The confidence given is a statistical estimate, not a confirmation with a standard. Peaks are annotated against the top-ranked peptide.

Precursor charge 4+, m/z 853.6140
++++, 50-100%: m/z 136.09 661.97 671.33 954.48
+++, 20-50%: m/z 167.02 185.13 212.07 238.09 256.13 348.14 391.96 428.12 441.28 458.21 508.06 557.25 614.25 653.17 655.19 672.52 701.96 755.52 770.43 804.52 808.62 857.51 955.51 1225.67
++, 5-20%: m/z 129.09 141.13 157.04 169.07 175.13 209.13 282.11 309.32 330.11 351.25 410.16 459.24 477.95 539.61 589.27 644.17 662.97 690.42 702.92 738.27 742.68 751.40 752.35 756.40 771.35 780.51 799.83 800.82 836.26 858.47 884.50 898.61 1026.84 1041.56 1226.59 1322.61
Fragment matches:
- 141.13: b2-H3PO4
- 157.04: y1-H2O
- 175.13: y1
- 238.09: b3-H3PO4
- 458.21: y3
- 477.95: y9++
- 557.25: y4
- 614.25: y5
- 655.19: b6-H3PO4
- 661.97: y13++
- 671.33: y6
- 672.52: y6 13C
- 770.43: y7
- 857.51: y8 or b16-H3PO4++
- 954.48: y9
- 955.51: y9 13C
- 1041.56: y10
- 1225.67: y12
- 1226.59: y12 13C
- 1322.61: y13
Sequence: GT(ph)PVHT(ph)PKES(ph)PAGTPNPT(ph)PPSSPSVGGVPWR
Chance of being right: 0.30
Lower-ranked matches: GTPVHT(ph)PKES(ph)PAGT(ph)PNPT(ph)PPSSPSVGGVPWR (confidence 0.20); GT(ph)PVHTPKES(ph)PAGT(ph)PNPT(ph)PPSSPSVGGVPWR (confidence 0.15); GT(ph)PVHT(ph)PKESPAGT(ph)PNPT(ph)PPSSPSVGGVPWR (confidence 0.15)
The site of the modification is ambiguous.
Precursor neutral mass: 3410.427 Da

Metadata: Organism of origin: Mus musculus. What were the spectra measured on? Orbitrap Fusion Lumos. Fragment masses are of low resolution, good to about 0.5 m/z.